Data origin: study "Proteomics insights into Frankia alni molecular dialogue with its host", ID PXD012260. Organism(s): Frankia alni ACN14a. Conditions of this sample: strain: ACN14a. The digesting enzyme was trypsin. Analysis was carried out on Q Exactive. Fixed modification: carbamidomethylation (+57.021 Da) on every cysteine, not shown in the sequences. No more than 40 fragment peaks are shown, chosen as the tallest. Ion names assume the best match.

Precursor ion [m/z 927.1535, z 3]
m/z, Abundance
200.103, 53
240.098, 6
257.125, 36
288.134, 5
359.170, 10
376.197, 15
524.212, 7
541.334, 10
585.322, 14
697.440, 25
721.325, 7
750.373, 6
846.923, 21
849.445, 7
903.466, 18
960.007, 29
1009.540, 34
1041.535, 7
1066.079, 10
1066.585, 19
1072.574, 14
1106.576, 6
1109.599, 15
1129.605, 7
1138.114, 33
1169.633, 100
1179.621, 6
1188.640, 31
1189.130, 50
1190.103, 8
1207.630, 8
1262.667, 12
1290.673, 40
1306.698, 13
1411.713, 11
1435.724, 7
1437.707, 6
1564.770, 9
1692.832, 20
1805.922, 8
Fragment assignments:
m/z 1169.633: y10+
m/z 200.103: b2+
m/z 1290.673: y24++
m/z 257.125: b3+
m/z 1009.540: y18++
m/z 1138.114: y21++
m/z 1188.640: y22++
m/z 960.007: y17++
m/z 697.440: y6+
m/z 846.923: y15++
m/z 1692.832: y15+
m/z 1066.585: y19++ iso1
m/z 903.466: y16++
m/z 1109.599: y20++
m/z 1072.574: y9+
m/z 585.322: y10++
m/z 1306.698: y11+
m/z 1066.079: y19++
m/z 541.334: y5+
m/z 1564.770: y13+
m/z 1805.922: y16+
m/z 1129.605: y21-NH3++
m/z 1435.724: y12+
m/z 240.098: b3-NH3+
m/z 1179.621: y22-H2O++
Match: AQGFTGSIVLLGAEEHPPYDRPPLSK - 99%
PTMs: none
Theoretical neutral mass: 2778.4341 Da
Precursor mass error: +1.7 ppm
Share of listed intensity explained: 78%
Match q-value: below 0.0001
Protein: Ferredoxin reductase (FRAAL3171, Q0RKZ0)
Protein positions: 16-41
Species: Frankia alni